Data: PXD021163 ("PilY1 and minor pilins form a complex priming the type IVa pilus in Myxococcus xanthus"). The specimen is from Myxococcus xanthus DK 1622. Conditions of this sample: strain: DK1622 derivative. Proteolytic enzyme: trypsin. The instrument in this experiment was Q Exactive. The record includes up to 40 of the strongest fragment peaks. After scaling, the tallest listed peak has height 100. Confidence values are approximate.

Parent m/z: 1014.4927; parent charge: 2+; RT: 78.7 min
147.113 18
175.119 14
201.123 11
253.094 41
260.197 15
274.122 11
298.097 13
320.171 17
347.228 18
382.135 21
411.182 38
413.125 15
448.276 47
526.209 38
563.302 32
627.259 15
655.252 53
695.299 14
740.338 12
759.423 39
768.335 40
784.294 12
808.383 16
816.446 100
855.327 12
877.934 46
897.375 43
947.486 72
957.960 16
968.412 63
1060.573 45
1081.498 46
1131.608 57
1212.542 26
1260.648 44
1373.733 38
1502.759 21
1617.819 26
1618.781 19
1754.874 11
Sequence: IC[Carbamidomethyl]HDELEALMGPVDTSLK (99%)
Chemical formula: C86H142N22O30S2 | Calculated monoisotopic mass: 2026.9704 Da | Mass error: +0.2 ppm | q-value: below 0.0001 | Protein: Signal recognition particle protein (ffh, Q1D2W0) | Position in protein: 87-104 | Measured neutral mass: 2026.971 Da
Peak assignments:
147.113,y1
201.123,int(SL)
253.094,int(HD)
260.197,y2
274.122,b2
298.097,int(C[Carbamidomethyl]H)
347.228,y3
382.135,int(HDE)
411.182,b3
413.125,int(C[Carbamidomethyl]HD)
448.276,y4
526.209,b4
563.302,y5
627.259,a5
655.252,b5
740.338,a6
759.423,y7
768.335,b6
816.446,y8
877.934,y16²⁺
897.375,b7
947.486,y9
957.960,y17²⁺
968.412,b8
1060.573,y10
1081.498,b9
1131.608,y11
1212.542,b10
1260.648,y12
1373.733,y13
1617.819,y15
1754.874,y16